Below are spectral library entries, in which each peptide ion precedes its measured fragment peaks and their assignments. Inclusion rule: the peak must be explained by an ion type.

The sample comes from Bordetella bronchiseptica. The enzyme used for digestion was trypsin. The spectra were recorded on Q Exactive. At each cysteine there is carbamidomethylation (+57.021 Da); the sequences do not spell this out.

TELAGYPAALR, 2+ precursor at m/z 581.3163
102.05 , 31 = imm(E)
112.09 , 9 = imm(R-NH3)
136.08 , 84 = imm(Y)
158.09 , 16 = y1-NH3
175.12 , 100 = y1
203.10 , 77 = a2
231.10 , 100 = b2
271.18 , 11 = y2-NH3
288.20 , 15 = y2
344.18 , 11 = b3
527.33 , 44 = y5
747.41 , 57 = y7
818.45 , 44 = y8
931.54 , 28 = y9
Certainty: 99%